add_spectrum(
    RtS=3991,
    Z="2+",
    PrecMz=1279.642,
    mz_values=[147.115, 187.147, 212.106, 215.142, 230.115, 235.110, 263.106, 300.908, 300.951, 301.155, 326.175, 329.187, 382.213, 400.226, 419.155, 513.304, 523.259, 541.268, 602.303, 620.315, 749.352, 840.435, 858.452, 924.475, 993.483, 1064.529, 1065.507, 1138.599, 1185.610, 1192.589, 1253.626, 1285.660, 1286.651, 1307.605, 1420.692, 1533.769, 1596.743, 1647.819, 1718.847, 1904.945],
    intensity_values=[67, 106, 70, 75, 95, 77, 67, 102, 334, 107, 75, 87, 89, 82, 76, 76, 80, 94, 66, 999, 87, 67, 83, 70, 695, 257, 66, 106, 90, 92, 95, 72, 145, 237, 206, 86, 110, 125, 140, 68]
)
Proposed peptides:
  TINPDLWANLLDQAPFEPGSTMK, probable
PTMs: none
Molecular formula: C115H176N28O36S
Explained intensity: 68%
Order taken from the database: T1-I2, P4-D5, P15-F16, G19-M22
Identified fragments:
147.115: y1
187.147: a2
212.106: internal NP
215.142: b2
326.175: internal PDL
329.187: b3
523.259: y5
541.268: b5
602.303: y6-H2O
620.315: y6
749.352: y7
840.435: b7
993.483: y9
1064.529: y10
1138.599: b10
1192.589: y11
1307.605: y12
1420.692: y13
1533.769: y14
1647.819: y15
1718.847: y16
1904.945: y17

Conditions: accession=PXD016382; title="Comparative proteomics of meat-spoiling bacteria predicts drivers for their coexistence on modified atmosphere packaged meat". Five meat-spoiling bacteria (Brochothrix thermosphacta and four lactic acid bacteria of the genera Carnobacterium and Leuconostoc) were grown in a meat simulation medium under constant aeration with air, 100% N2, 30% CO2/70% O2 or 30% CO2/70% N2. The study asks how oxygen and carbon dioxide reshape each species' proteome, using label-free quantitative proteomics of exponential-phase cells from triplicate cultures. The sample: material: bacterial cells; medium: meat simulation medium; time: exponential growth phase. The proteins were cleaved with trypsin. Instrument = Q Exactive HF-X; fragmentation = HCD.